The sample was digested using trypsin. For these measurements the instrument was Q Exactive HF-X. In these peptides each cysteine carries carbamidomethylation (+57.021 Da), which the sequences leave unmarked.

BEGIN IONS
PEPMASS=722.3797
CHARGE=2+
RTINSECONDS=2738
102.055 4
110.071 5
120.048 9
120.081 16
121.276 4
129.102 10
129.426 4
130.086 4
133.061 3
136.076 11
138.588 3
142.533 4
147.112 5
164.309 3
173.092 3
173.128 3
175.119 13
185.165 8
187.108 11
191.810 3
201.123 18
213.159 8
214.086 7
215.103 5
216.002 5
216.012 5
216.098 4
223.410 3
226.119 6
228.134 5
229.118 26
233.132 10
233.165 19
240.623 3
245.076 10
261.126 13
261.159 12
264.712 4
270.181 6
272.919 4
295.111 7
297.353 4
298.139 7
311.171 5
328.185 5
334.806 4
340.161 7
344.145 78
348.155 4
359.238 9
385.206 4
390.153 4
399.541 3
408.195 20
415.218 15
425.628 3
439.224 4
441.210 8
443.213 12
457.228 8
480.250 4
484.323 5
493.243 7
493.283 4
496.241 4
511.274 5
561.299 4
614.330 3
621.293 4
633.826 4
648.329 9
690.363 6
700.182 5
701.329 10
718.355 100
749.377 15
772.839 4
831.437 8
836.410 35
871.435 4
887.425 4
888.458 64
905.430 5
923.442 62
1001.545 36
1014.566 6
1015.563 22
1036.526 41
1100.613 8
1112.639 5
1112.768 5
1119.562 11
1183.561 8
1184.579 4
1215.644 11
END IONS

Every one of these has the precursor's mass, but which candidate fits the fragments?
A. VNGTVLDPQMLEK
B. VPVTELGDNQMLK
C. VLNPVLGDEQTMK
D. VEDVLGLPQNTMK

Final answer: D, VEDVLGLPQNTMK. Matched ions (b and y): 2 for A, 2 for B, 2 for C and 11 for D.

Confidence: near certain, 99%
Explained peaks:
718.355 → y6
344.145 → b3
888.458 → y8
1001.545 → y9
229.118 → b2
201.123 → a2
415.218 → a4
261.126 → y2-NH3
443.213 → b4
1215.644 → y11
129.102 → y1-H2O
701.329 → y6-NH3
831.437 → y7
441.210 → internal-PQNT
1100.613 → y10
457.228 → internal-EDVL
340.161 → internal-PQN
493.243 → y4
270.181 → internal-VLG
147.112 → y1
328.185 → internal-DVL
385.206 → internal-DVLG
130.086 → y1-NH3
871.435 → y8-NH3
102.055 → E immonium